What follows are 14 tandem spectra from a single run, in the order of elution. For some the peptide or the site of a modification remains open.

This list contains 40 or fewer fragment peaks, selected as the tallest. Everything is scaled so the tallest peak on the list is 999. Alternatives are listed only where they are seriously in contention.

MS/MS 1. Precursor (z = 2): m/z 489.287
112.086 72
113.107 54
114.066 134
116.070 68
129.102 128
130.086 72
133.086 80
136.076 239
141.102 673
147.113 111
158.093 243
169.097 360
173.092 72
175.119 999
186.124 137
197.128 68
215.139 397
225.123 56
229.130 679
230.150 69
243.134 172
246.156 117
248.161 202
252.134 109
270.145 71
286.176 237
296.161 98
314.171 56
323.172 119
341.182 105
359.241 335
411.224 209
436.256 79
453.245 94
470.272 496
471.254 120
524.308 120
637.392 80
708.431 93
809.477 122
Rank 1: (+26)-AATALIYTK
Posterior probability: 75%
Peak annotations:
147.113  y1
248.161  y2
411.224  y3
524.308  y4
637.392  y5
708.431  y6
809.477  y7
169.097  b2
270.145  b3
341.182  b4
129.102  y1-H2O
130.086  y1-NH3
230.150  y2-H2O
252.134  b3-H2O
323.172  b4-H2O
436.256  b5-H2O
141.102  a2
286.176  TAL internal
136.076  Imm-Y

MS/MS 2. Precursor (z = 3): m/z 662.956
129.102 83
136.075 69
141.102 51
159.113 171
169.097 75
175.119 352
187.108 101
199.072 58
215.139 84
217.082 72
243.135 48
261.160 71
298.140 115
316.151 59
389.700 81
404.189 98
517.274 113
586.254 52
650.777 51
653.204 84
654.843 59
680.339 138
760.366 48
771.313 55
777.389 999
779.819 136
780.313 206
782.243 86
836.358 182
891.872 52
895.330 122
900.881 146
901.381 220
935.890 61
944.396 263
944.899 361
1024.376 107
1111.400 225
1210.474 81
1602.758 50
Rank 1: VSEIEEEQEDPYLNDR, carrying a sodium ion in place of a proton (+21.982 Da) at an undetermined site
Posterior probability: 90%
Peak annotations:
175.119  y1
404.189  y3
517.274  y4
680.339  y5
777.389  y6
586.254  y9++
650.777  y10++
779.819  y12++
836.358  y13++
900.881  y14++
944.396  y15++
187.108  b2
316.151  b3
1210.474  b10
760.366  y6-NH3
891.872  y14-H2O++
935.890  y15-NH3++
169.097  b2-H2O
298.140  b3-H2O
159.113  a2
199.072  SE-H2O internal
215.139  EI-CO internal
217.082  SE internal
243.135  EI internal
136.075  Imm-Y
901.381  y14++ M+1
944.899  y15++ M+1

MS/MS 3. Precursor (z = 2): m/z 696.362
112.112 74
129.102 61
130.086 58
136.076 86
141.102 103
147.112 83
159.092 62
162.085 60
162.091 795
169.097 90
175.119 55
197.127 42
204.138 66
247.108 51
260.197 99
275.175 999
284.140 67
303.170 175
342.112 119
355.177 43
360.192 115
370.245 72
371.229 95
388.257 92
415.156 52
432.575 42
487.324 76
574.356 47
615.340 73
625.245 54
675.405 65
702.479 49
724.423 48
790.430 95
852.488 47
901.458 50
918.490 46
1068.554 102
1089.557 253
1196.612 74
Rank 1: (+26)-IYGNQDTSVQLK
Posterior probability: 85%
Peak annotations:
147.112  y1
260.197  y2
388.257  y3
487.324  y4
574.356  y5
675.405  y6
790.430  y7
918.490  y8
1089.557  y10
303.170  b2
360.192  b3
129.102  y1-H2O
130.086  y1-NH3
370.245  y3-H2O
371.229  y3-NH3
901.458  y8-NH3
112.112  a1
275.175  a2
415.156  GNQD internal
136.076  Imm-Y

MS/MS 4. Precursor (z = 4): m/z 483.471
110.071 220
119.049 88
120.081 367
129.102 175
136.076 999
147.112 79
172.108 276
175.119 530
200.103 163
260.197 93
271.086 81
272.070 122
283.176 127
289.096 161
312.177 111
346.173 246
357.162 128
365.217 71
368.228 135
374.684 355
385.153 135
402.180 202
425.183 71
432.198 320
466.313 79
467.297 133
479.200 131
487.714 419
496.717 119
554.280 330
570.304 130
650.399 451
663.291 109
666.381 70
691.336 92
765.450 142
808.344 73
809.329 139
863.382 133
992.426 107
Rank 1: QC(cam)IFNYLEN(deam)GHNQHR
Posterior probability: 90%
Peak annotations:
175.119  y1
312.177  y2
554.280  y4
691.336  y5
346.173  y5++
374.684  y6++
863.382  y7
432.198  y7++
992.426  y8
496.717  y8++
289.096  b2
402.180  b3
663.291  b5
487.714  y8-H2O++
271.086  b2-H2O
272.070  b2-NH3
385.153  b3-NH3
808.344  b6-H2O
809.329  b6-NH3
425.183  FNY internal
110.071  Imm-H
120.081  Imm-F
136.076  Imm-Y

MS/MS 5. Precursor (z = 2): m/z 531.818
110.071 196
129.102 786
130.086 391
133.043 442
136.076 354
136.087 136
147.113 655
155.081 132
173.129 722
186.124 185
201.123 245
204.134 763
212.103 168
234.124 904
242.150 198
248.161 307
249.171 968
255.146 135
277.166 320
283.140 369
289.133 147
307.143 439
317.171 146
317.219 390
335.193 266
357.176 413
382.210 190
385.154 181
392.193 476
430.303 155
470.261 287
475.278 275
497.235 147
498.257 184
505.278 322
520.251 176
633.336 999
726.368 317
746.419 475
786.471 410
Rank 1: (+26)-LHDLQLLGK
Posterior probability: 65%
Peak annotations:
147.113  y1
204.134  y2
317.219  y3
430.303  y4
786.471  y7
277.166  b2
392.193  b3
505.278  b4
633.336  b5
317.171  b5++
746.419  b6
129.102  y1-H2O
130.086  y1-NH3
186.124  y2-H2O
249.171  a2
242.150  LQ internal
357.176  DLQ internal
470.261  DLQL internal
110.071  Imm-H

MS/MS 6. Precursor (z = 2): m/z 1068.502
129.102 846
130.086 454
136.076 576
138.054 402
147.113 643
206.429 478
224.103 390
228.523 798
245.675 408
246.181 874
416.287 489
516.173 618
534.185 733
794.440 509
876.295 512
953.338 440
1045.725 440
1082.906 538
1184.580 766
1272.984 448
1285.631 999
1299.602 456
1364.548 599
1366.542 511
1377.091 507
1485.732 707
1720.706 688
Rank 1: YDDGTVSITSTSDLQDGLVK and a sodium ion in place of a proton (+21.982 Da), position not fixed by the fragments
Posterior probability: 40%
Peak annotations:
147.113  y1
246.181  y2
416.287  y4
794.440  y7
1184.580  y11
1285.631  y12
1485.732  y14
1720.706  b16
129.102  y1-H2O
130.086  y1-NH3
534.185  b5-H2O
136.076  Imm-Y

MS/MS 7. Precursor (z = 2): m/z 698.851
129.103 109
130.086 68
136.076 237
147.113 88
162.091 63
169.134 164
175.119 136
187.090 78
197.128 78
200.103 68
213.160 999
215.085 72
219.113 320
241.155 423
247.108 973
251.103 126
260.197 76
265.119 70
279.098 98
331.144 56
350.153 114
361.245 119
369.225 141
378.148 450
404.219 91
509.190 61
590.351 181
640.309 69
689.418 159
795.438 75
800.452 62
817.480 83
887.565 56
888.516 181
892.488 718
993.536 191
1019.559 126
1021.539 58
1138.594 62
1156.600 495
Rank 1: (+26)-YGMMAQVTQTLK
Posterior probability: 90%
Peak annotations:
147.113  y1
260.197  y2
361.245  y3
590.351  y5
689.418  y6
817.480  y7
888.516  y8
1019.559  y9
247.108  b2
378.148  b3
509.190  b4
129.103  y1-H2O
130.086  y1-NH3
800.452  y7-NH3
162.091  a1
219.113  a2
350.153  a3
200.103  AQ internal
331.144  MAQ internal
136.076  Imm-Y

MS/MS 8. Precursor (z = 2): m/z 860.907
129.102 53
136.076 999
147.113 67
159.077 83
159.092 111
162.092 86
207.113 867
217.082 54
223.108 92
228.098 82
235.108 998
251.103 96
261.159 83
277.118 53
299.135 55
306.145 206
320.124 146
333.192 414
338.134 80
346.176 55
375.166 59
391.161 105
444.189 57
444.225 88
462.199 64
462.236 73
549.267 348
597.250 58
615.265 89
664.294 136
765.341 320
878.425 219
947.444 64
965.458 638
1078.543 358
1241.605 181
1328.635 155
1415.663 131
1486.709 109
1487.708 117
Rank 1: unidentified

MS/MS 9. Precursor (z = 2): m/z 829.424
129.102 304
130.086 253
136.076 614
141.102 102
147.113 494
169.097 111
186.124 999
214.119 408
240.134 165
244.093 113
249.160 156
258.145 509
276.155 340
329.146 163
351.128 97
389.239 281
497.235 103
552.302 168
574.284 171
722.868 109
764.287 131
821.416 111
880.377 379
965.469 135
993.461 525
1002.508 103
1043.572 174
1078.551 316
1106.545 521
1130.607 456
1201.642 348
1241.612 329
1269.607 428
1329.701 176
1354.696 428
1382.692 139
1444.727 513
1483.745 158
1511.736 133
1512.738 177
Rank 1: unassigned

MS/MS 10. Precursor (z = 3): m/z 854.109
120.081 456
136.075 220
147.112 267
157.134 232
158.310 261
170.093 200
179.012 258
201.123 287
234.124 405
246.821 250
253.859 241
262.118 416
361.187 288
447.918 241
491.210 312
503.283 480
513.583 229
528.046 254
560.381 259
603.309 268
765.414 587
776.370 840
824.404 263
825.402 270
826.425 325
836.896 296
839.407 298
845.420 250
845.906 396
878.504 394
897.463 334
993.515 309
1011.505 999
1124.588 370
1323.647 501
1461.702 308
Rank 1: NFVASH(cam)IANILNSEDLYVQDLK
Posterior probability: 70%
Peak annotations:
147.112  y1
503.283  y4
765.414  y6
878.504  y7
993.515  y8
1323.647  y11
262.118  b2
361.187  b3
826.425  b7
897.463  b8
1011.505  b9
1124.588  b10
234.124  a2
120.081  Imm-F
136.075  Imm-Y

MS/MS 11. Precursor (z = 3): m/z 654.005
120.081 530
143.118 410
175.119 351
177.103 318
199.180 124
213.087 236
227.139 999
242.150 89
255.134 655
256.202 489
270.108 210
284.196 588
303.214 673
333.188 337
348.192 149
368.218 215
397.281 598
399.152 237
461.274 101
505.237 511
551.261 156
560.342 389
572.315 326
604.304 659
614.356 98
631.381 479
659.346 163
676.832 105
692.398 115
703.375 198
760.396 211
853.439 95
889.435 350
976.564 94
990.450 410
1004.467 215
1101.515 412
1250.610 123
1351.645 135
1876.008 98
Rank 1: (+26)-EVLLQTFLDDTSPGDKR
Posterior probability: 85%
Peak annotations:
175.119  y1
303.214  y2
572.315  y5
659.346  y6
760.396  y7
990.450  y9
1250.610  y11
1351.645  y12
853.439  y15++
255.134  b2
368.218  b3
692.398  b6-H2O
227.139  a2
270.108  PGD internal
120.081  Imm-F

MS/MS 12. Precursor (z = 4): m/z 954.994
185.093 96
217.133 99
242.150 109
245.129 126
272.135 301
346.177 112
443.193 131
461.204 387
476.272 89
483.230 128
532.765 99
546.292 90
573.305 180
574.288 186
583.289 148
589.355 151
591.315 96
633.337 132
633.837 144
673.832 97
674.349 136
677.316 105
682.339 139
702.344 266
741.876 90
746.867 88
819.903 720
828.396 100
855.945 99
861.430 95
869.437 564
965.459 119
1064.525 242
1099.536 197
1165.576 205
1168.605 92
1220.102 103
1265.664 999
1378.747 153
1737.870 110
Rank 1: RN(deam)NQNSIHVTPTFQVPFTDLQIPSYTLDLSEIK
Posterior probability: 75%
Lower-ranked matches: RNN(deam)QNSIHVTPTFQVPFTDLQIPSYTLDLSEIK (prob. 5%); RNNQN(deam)SIHVTPTFQVPFTDLQIPSYTLDLSEIK (prob. 5%)
The peaks do not settle the modification site.
Peak annotations (first sequence):
476.272  y4
589.355  y5
1168.605  y10
1265.664  y11
633.337  y11++
1378.747  y12
272.135  b2
828.396  b7
965.459  b8
483.230  b8++
1064.525  b9
532.765  b9++
1165.576  b10
583.289  b10++
682.339  b12++
819.903  b14++
1737.870  b15
869.437  b15++
1099.536  b19++
1220.102  b21++
574.288  b10-H2O++
673.832  b12-NH3++
746.867  b13-H2O++
185.093  PS internal
217.133  PF-CO internal
242.150  LQ internal
245.129  PF internal
346.177  PTF internal
461.204  PFTD internal
573.305  PTFQV internal
677.316  PSYTLD internal
702.344  PFTDLQ internal
633.837  y11++ M+1

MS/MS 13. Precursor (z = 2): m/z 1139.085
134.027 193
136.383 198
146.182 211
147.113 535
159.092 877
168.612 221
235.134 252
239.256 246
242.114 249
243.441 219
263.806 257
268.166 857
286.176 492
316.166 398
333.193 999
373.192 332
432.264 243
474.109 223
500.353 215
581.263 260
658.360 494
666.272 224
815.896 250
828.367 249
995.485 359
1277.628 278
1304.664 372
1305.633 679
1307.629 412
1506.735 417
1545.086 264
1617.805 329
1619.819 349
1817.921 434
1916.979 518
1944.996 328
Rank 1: ATLVC(cam)LISDFYPGSVTVVWK and a sodium ion in place of a proton (+21.982 Da), position not fixed by the fragments
Posterior probability: 40%
Peak annotations:
147.113  y1
333.193  y2
432.264  y3
1506.735  y13
1619.819  y14
286.176  b3
658.360  b6
995.485  b9
1305.633  b11
1944.996  b18
316.166  y2-NH3
268.166  b3-H2O
1277.628  a11
1916.979  a18
242.114  PGS internal
373.192  LVC(cam) internal
159.092  Imm-W

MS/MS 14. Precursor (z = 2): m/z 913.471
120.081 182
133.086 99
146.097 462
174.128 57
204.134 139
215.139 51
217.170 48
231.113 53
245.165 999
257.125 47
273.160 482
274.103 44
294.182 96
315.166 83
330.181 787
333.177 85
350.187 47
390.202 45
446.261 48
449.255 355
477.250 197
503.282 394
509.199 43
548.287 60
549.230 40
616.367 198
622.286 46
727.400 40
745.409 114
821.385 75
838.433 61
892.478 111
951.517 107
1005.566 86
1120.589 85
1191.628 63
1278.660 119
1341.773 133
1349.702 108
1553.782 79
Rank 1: (+26)-VFGFASADLFEIGLEGK
Posterior probability: 90%
Peak annotations:
204.134  y2
333.177  y3
446.261  y4
503.282  y5
616.367  y6
745.409  y7
892.478  y8
1005.566  y9
1120.589  y10
1191.628  y11
1278.660  y12
1349.702  y13
1553.782  y15
273.160  b2
330.181  b3
477.250  b4
548.287  b5
821.385  b8
315.166  y3-H2O
727.400  y7-H2O
245.165  a2
449.255  a4
274.103  SAD internal
390.202  LFE internal
120.081  Imm-F

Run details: Digestion of the proteins employed trypsin. Instrument of acquisition: Q Exactive.